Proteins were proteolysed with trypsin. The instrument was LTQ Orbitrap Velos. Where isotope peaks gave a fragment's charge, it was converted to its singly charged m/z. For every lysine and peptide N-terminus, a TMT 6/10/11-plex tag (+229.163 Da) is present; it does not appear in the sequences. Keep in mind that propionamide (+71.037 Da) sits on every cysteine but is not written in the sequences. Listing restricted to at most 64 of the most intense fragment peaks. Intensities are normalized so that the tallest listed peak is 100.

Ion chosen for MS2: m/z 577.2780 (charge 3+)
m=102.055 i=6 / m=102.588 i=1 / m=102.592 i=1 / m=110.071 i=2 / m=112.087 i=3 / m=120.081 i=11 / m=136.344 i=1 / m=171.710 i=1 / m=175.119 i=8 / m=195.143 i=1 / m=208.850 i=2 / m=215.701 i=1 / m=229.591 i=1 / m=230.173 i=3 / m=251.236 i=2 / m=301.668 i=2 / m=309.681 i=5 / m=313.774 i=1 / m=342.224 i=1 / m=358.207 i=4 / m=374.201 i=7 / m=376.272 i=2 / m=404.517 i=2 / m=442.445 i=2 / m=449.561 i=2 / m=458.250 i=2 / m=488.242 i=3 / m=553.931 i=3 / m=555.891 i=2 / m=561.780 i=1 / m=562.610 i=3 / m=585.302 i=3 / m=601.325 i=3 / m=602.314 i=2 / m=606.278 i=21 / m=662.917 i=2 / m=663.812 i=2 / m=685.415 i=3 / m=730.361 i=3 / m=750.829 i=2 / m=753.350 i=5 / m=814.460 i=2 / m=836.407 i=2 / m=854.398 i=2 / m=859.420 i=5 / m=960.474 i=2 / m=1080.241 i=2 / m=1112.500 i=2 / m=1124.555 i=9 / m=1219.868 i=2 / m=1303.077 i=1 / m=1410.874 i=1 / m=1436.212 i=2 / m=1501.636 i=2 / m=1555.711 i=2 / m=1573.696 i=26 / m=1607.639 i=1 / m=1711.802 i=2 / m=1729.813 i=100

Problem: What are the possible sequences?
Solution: CSDFTEEICRR
Match confidence: almost certain

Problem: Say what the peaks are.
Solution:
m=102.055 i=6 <immonium E> / m=102.588 i=1 <unknown> / m=102.592 i=1 <unknown> / m=110.071 i=2 <unknown> / m=112.087 i=3 <immonium R-NH3> / m=120.081 i=11 <immonium F> / m=136.344 i=1 <unknown> / m=171.710 i=1 <unknown> / m=175.119 i=8 <y1> / m=195.143 i=1 <unknown> / m=208.850 i=2 <unknown> / m=215.701 i=1 <unknown> / m=229.591 i=1 <unknown> / m=230.173 i=3 <unknown> / m=251.236 i=2 <unknown> / m=301.668 i=2 <unknown> / m=309.681 i=5 <y4 2+> / m=313.774 i=1 <unknown> / m=342.224 i=1 <unknown> / m=358.207 i=4 <unknown> / m=374.201 i=7 <y5 2+> / m=376.272 i=2 <unknown> / m=404.517 i=2 <unknown> / m=442.445 i=2 <unknown> / m=449.561 i=2 <unknown> / m=458.250 i=2 <unknown> / m=488.242 i=3 <y3-NH3> / m=553.931 i=3 <unknown> / m=555.891 i=2 <unknown> / m=561.780 i=1 <unknown> / m=562.610 i=3 <unknown> / m=585.302 i=3 <unknown> / m=601.325 i=3 <y4-NH3> / m=602.314 i=2 <unknown> / m=606.278 i=21 <b3> / m=662.917 i=2 <unknown> / m=663.812 i=2 <y10 2+> / m=685.415 i=3 <unknown> / m=730.361 i=3 <y5-NH3> / m=750.829 i=2 <unknown> / m=753.350 i=5 <b4> / m=814.460 i=2 <unknown> / m=836.407 i=2 <unknown> / m=854.398 i=2 <b5> / m=859.420 i=5 <y6-NH3> / m=960.474 i=2 <y7-NH3> / m=1080.241 i=2 <unknown> / m=1112.500 i=2 <unknown> / m=1124.555 i=9 <y8> / m=1219.868 i=2 <unknown> / m=1303.077 i=1 <unknown> / m=1410.874 i=1 <unknown> / m=1436.212 i=2 <unknown> / m=1501.636 i=2 <unknown> / m=1555.711 i=2 <b10> / m=1573.696 i=26 <unknown> / m=1607.639 i=1 <unknown> / m=1711.802 i=2 <unknown> / m=1729.813 i=100 <unknown>

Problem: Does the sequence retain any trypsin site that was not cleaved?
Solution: No cut occurred after R10, so the count is 1.

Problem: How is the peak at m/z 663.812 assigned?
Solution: mz=663.812; ion=y10 2+; description=the last 10 residues (SDFTEEICRR), charge 2+

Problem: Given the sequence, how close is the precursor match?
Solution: Taking 577.2782 as the calculated m/z, the error equals -0.3 ppm.